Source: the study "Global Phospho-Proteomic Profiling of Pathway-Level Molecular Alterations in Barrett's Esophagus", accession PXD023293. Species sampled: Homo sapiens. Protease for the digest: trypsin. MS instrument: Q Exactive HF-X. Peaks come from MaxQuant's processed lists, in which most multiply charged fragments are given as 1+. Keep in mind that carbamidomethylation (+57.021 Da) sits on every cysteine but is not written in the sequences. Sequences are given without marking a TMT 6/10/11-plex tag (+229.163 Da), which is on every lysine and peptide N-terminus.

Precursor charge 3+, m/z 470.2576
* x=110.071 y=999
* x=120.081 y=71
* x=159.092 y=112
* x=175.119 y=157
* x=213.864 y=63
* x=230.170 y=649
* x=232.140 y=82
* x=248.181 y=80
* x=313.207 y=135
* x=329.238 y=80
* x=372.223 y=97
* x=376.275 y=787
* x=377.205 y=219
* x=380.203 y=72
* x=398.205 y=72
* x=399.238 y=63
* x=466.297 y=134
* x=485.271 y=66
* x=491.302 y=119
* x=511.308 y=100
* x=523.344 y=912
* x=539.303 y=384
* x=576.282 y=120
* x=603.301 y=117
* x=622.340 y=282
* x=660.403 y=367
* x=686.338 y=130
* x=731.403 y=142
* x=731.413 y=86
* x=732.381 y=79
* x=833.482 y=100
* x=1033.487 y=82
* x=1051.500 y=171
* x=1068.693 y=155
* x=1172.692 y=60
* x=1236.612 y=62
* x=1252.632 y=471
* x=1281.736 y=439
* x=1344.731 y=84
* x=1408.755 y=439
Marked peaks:
159.092	imm. W
230.170	whole tag
376.275	y(1)
491.302	y(2)
576.282	b(4)
732.381	b(5)
833.482	y(4)
1033.487	b(7)
1408.755	parent
Likeliest peptide: GSSDRWDK, fairly high, 95%
Intensity explained: 28%
Backbone bonds with an ion: 4 of 7
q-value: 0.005
Organism: Homo sapiens
Measured neutral mass: 1407.751 Da
Order taken from the database: G1-D4